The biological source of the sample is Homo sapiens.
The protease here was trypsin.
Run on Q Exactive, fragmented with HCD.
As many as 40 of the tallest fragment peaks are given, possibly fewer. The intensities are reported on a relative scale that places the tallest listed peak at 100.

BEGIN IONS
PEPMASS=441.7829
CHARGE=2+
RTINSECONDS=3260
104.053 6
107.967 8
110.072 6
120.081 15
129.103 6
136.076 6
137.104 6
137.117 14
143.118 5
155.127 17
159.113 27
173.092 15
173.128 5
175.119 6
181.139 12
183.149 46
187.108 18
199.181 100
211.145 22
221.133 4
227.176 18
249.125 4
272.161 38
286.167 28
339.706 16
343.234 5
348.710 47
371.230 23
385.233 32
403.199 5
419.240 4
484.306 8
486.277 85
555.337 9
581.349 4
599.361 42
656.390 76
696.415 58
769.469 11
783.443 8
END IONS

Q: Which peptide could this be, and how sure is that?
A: LITAVVMK(+8)
P(correct): 0.99
Next best: nothing close

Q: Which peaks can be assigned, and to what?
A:
ion	m/z
imm M	104.053
y1-H2O	137.117
y1	155.127
a2	199.181
b2	227.176
int TAV	272.161
y2	286.167
int TAVV	371.230
y3	385.233
y4	484.306
y5	555.337
y6	656.390
y7	769.469

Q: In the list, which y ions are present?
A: y1, y2, y3, y4, y5, y6 and y7.

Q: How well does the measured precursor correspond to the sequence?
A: The mass error is +1.5 ppm, as the calculated m/z is 441.7823.